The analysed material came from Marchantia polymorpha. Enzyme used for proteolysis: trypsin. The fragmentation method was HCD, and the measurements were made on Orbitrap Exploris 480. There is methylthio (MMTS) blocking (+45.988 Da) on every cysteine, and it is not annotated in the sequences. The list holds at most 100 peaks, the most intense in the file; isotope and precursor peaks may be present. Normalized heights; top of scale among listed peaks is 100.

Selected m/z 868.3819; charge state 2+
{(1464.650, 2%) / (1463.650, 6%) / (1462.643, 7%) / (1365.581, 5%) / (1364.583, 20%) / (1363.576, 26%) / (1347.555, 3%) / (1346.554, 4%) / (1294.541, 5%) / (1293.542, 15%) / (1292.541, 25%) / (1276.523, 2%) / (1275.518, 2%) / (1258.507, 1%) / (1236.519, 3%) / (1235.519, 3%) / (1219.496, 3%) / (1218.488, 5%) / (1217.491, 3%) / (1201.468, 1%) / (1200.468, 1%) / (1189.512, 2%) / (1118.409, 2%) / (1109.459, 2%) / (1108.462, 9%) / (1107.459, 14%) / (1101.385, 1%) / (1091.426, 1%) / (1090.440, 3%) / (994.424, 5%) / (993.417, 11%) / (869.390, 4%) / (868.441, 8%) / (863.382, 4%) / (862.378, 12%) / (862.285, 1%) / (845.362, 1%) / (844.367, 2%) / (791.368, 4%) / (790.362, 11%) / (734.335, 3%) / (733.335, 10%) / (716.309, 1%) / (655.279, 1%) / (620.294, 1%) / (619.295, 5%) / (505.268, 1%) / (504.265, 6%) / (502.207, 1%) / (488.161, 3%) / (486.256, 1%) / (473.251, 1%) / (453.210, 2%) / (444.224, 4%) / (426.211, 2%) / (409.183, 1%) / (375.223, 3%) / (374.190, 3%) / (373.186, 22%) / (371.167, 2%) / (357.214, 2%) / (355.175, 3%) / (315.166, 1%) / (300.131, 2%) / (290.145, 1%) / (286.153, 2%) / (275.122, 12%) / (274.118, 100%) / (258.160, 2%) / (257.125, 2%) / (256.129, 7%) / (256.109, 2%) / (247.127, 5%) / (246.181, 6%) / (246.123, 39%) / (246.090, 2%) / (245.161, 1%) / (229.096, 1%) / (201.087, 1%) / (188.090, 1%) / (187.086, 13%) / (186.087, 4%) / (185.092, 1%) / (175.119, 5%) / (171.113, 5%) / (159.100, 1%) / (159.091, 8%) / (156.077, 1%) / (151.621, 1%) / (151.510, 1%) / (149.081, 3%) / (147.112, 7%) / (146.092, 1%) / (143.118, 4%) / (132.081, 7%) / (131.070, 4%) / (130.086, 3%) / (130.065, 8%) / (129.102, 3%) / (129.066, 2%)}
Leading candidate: SWVAGQNMENDEEVK (very strong, 99%)
PTMs: none
Elemental formula: C72H110N20O28S
Mass error: -1.5 ppm
Backbone bonds with an ion: 13 of 14
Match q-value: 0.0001
Protein: Calcium-transporting ATPase (AXG93_4492s1310, A0A176W5D5)
Location: 491-505
Measured neutral mass: 1734.749 Da
Residues whose order the peaks leave open: S1-W2
Identified fragments: 129.066 -> AG internal | 129.102 -> y1-H2O | 130.086 -> y1-NH3 | 143.118 -> VA-CO internal | 147.112 -> y1 | 159.091 -> W immonium | 171.113 -> VA internal | 186.087 -> GQ internal | 246.090 -> NM internal | 246.123 -> a2 | 246.181 -> y2 | 247.127 -> a2 isotope | 256.109 -> b2-H2O | 257.125 -> AGQ internal | 258.160 -> WV-CO internal | 274.118 -> b2 | 275.122 -> b2 isotope | 286.153 -> WV internal | 300.131 -> GQN internal | 355.175 -> b3-H2O | 357.214 -> y3-H2O | 371.167 -> AGQN internal | 373.186 -> b3 | 374.190 -> b3 isotope | 375.223 -> y3 | 426.211 -> b4-H2O | 444.224 -> b4 | 486.256 -> y4-H2O | 488.161 -> ENDE internal | 504.265 -> y4 | 505.268 -> y4 isotope | 619.295 -> y5 | 620.294 -> y5 isotope | 716.309 -> y6-NH3 | 733.335 -> y6 | 734.335 -> y6 isotope | 844.367 -> y7-H2O | 862.378 -> y7 | 863.382 -> y7 isotope | 993.417 -> y8 | 994.424 -> y8 isotope | 1090.440 -> y9-NH3 | 1107.459 -> y9 | 1108.462 -> y9 isotope | 1109.459 -> y9 2nd isotope | 1218.488 -> y10-NH3 | 1219.496 -> y10-NH3 isotope | 1235.519 -> y10 | 1236.519 -> y10 isotope | 1275.518 -> y11-NH3 | 1276.523 -> y11-NH3 isotope | 1292.541 -> y11 | 1293.542 -> y11 isotope | 1294.541 -> y11 2nd isotope | 1346.554 -> y12-NH3 | 1347.555 -> y12-NH3 isotope | 1363.576 -> y12 | 1364.583 -> y12 isotope | 1365.581 -> y12 2nd isotope | 1462.643 -> y13 | 1463.650 -> y13 isotope | 1464.650 -> y13 2nd isotope